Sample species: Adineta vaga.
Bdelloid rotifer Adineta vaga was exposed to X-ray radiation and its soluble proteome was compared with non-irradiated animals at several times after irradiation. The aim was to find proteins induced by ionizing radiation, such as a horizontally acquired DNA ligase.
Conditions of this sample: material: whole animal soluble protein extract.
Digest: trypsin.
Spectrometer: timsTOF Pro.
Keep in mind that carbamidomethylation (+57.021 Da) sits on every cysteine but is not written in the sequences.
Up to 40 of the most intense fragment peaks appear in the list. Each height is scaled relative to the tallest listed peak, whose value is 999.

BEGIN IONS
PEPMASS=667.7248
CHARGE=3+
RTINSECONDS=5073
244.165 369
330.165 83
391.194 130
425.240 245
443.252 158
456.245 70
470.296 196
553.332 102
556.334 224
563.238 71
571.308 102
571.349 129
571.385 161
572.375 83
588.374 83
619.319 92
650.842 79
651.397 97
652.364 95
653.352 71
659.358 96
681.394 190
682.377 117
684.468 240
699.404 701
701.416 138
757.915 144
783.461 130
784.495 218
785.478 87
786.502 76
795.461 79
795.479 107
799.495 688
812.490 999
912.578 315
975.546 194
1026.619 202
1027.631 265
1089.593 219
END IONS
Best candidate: KLLDTQLYNLDLTLIPK (99%)
Monoisotopic mass: 2000.1558 Da
Bond coverage: 10 of 16
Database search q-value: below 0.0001
Observed mass: 2000.153 Da
Fragment annotation:
y2 244.17
LDT internal 330.17
LLDT internal 443.25
NLDL internal 456.25
b4 470.30
b5-H2O 553.33
b5 571.35
y5 571.39
b11-NH3²⁺ 650.84
b11²⁺ 659.36
b6-H2O 681.39
b6-NH3 682.38
y6 684.47
b6 699.40
b13-NH3²⁺ 757.92
a7 784.50
b7-NH3 795.46
y7 799.50
b7 812.49
y8 912.58
b8 975.55
y9 1026.62
b9 1089.59